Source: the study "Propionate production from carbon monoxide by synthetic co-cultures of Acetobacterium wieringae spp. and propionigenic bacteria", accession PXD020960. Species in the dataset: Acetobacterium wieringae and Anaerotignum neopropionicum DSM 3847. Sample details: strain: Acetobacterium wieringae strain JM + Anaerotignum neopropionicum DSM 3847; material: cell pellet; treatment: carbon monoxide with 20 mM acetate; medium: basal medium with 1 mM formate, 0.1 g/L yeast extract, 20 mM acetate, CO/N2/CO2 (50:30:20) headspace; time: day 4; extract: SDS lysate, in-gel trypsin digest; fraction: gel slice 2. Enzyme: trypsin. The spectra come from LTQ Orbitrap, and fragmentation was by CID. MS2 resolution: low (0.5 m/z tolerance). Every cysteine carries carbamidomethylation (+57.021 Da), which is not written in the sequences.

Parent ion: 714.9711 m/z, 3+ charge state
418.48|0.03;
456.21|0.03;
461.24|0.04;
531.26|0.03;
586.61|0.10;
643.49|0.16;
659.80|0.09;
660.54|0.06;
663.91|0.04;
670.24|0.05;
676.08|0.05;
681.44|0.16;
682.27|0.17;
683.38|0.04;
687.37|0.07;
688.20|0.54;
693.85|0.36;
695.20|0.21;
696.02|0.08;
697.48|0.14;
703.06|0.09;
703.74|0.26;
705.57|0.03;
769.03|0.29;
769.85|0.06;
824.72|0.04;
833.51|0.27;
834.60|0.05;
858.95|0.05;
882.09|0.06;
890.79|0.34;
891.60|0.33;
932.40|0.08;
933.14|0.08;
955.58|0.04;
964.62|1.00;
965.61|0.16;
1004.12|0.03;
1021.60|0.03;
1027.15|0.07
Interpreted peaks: 964.62 -> y17^2, 890.79 -> y16^2, 769.03 -> y14^2, 833.51 -> y15^2, 695.20 -> y13^2, 643.49 -> y17^3, 681.44 -> y18^3, 586.61 -> y11^2, 659.80 -> y12^2, 1021.60 -> y18^2
Leading candidate: TNM(+15.99)DEFAM(+15.99)GSSTENSAYKK
Certainty: 0.99
PTMs: oxidation on M3 and oxidation on M8
Monoisotopic mass: 2141.8882 Da
Error: +1.5 ppm
Bonds covered: 8 of 18
From protein: Glutamyl-tRNA(Gln) amidotransferase subunit A (gatA, A0ABY6HF40)
Taxon: Acetobacterium wieringae
Residues whose order the peaks leave open: G9-K19